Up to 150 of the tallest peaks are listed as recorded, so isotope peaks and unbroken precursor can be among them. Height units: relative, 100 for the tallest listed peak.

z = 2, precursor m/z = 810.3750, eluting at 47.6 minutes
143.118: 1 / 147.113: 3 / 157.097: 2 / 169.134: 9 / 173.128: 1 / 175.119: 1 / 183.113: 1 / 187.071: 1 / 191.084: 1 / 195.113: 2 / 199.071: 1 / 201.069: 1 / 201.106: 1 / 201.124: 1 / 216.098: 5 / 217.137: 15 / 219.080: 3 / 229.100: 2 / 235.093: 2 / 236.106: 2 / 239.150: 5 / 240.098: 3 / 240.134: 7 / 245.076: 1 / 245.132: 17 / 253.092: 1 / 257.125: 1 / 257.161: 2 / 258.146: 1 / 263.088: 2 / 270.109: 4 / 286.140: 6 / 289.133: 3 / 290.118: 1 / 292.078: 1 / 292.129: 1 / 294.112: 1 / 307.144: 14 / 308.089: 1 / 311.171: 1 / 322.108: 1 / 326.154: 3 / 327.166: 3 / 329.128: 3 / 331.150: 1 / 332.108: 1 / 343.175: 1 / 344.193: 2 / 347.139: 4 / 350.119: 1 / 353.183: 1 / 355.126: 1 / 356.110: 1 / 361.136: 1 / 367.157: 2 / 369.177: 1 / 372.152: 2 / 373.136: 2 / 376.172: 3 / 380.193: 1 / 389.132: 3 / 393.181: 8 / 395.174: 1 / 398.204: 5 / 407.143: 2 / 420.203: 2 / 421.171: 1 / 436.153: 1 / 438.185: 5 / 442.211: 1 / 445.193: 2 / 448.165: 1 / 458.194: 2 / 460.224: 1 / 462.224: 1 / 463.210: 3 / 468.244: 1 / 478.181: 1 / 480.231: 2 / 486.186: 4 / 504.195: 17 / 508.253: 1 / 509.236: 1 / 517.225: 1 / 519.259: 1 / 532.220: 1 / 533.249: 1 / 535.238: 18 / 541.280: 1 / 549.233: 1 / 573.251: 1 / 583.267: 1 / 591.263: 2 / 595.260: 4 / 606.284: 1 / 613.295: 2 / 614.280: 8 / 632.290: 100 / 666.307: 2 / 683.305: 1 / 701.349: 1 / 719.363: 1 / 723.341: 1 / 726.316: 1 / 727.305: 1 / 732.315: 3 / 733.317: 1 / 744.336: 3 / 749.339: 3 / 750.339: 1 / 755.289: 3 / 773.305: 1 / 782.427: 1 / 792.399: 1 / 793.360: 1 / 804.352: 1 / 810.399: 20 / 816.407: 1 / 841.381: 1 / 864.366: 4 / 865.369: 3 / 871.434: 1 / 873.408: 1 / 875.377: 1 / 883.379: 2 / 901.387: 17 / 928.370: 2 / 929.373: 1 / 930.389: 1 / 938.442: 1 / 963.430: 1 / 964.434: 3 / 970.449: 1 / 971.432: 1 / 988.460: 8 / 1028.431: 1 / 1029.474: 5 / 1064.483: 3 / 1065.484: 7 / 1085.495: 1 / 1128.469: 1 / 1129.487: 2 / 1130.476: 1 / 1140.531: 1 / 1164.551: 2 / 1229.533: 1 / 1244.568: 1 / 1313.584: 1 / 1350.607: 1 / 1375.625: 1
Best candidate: LMMSQKPGDPPMC(+57.02)K 99%
Modified residues: carbamidomethylation on C13 | Matched intensity: 59% | Bonds covered: 11 of 13 | Measured neutral mass: 1618.735 Da
Peak labels: [(147.11, "y1"), (307.14, "y2"), (438.19, "y3"), (535.24, "y4"), (632.29, "y5"), (901.39, "y8"), (1029.47, "y9"), (1244.57, "y11"), (1375.63, "y12"), (245.13, "b2"), (376.17, "b3"), (463.21, "b4"), (591.26, "b5"), (719.36, "b6"), (816.41, "b7"), (988.46, "b9"), (289.13, "y2-H2O"), (290.12, "y2-NH3"), (517.23, "y4-H2O"), (883.38, "y8-H2O"), (1140.53, "y10-NH3"), (614.28, "y11-NH3++"), (445.19, "b4-H2O"), (573.25, "b5-H2O"), (701.35, "b6-H2O"), (970.45, "b9-H2O"), (971.43, "b9-NH3"), (1164.55, "b11-H2O"), (583.27, "b11-NH3++"), (217.14, "a2"), (191.08, "int MS-CO"), (195.11, "int PP"), (201.07, "int MS-H2O"), (201.11, "int PM-CO"), (216.10, "int SQ"), (219.08, "int MS"), (229.10, "int PM"), (235.09, "int MM-CO"), (257.16, "int QK"), (263.09, "int MM"), (270.11, "int PGD"), (292.08, "int MC(+57.02)"), (326.15, "int PPM"), (329.13, "int MSQ-H2O"), (332.11, "int MMS-H2O"), (344.19, "int SQK"), (347.14, "int MSQ"), (350.12, "int MMS"), (389.13, "int PMC(+57.02)"), (398.20, "int KPGD"), (478.18, "int MMSQ"), (486.19, "int PPMC(+57.02)")]

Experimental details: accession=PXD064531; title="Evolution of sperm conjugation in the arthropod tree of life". Sample conditions: organism: Cuerna striata; material: spermatostyles (pooled from several males); extract: SDS-PAGE gel slice, in-gel tryptic digest; fraction: gel slice 3. The enzyme used for digestion was trypsin. Recorded on Orbitrap Fusion Lumos.